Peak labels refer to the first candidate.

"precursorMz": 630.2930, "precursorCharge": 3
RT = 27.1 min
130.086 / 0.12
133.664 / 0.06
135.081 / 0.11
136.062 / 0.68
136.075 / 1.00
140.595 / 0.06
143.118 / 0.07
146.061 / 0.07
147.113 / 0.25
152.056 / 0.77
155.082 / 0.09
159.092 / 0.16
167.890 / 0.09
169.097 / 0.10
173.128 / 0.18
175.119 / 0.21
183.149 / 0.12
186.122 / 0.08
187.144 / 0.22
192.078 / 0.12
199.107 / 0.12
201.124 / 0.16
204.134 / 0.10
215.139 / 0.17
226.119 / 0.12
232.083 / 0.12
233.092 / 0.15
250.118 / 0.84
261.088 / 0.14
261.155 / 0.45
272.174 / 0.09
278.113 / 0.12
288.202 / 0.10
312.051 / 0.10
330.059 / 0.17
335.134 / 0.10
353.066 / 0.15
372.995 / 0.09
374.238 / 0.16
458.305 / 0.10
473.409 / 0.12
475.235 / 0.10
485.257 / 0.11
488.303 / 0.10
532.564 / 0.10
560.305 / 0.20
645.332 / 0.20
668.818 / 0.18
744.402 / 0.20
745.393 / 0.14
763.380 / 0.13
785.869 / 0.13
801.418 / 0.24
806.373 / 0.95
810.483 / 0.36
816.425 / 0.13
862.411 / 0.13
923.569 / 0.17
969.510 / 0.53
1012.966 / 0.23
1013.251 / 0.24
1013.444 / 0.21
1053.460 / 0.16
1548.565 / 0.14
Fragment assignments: immonium Y = 136.075, y15 2+ = 806.373, a2 = 250.118, y3 = 261.155, y1 = 147.113, y6 = 560.305, y12 2+ = 668.818, y4 = 374.238, immonium W = 159.092, b2-NH3 = 261.088, y1-NH3 = 130.086, b2 = 278.113, b3 = 335.134, y2 = 204.134, y2-H2O = 186.122
Call: NYGAFGRFDWDGEIGGK
Est. probability: 99%
Modified residues: none
Elemental formula: C86H117N23O26
Theoretical neutral mass: 1887.8540 Da
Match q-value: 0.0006
Protein match: TonB dependent receptor (CCNA_03615, A0A0H3CDK2)
Residues: 333-349
Measured neutral mass: 1887.857 Da
Order taken from the database: N1-Y2, A4-F5, G6-D11, G12-E13

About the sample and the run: This sample is of Caulobacter vibrioides NA1000 origin. Conditions of this sample: strain: NA1000; material: cells; genotype: wild type; time: exponential phase; medium: PYE; extract: SCX fraction, IMAC phosphopeptide enrichment. Protease for the digest: trypsin. Data were collected with HCD fragmentation on Q Exactive.